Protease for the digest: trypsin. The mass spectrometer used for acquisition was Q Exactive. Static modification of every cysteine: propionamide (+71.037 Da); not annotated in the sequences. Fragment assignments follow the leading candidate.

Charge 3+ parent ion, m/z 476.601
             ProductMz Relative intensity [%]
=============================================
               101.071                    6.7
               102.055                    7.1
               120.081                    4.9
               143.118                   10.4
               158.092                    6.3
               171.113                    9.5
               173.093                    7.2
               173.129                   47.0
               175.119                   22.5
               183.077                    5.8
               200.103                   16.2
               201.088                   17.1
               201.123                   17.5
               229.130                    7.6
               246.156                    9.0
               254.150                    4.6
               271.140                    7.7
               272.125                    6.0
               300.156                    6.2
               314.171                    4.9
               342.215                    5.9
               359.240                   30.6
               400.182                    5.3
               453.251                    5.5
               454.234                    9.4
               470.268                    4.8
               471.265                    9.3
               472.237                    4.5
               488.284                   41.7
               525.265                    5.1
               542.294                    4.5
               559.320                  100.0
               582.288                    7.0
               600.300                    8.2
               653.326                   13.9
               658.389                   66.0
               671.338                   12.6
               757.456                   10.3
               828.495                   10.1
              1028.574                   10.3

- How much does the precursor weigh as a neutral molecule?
  1426.781 Da, i.e. (m/z − 1.00728) × 3.

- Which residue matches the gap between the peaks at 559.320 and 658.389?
  Observed 99.069, residue mass 99.068, matched to valine (V).

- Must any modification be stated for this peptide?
  Negative.

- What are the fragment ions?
  immonium Q 101.071
immonium E 102.055
internal VA-CO 143.118
y1-NH3 158.092
internal VA 171.113
internal AE-CO 173.093
a2 173.129
y1 175.119
internal AE-H2O 183.077
internal AQ 200.103
internal AE 201.088
b2 201.123
y2-NH3 229.130
y2 246.156
b3-H2O 254.150
internal AQA 271.140
internal AEA 272.125
internal EAV 300.156
internal AEL 314.171
y3-NH3 342.215
y3 359.240
internal AQAE 400.182
b5-H2O 453.251
b5-NH3 454.234
y4-H2O 470.268
y4 488.284
y5-NH3 542.294
y5 559.320
b6-H2O 582.288
b6 600.300
b7-H2O 653.326
y6 658.389
b7 671.338
y7 757.456
y8 828.495
y10 1028.574

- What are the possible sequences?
  TVAQAEAVVAELAR
Probability: 99%

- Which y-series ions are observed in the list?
  y1, y2, y3, y4, y5, y6, y7, y8 and y10.

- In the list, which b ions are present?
  b2, b6 and b7.

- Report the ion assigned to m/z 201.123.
  Peak at m/z 201.123, assigned b2: the first 2 residues (TV), charge 1+.

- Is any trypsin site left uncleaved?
  None were missed.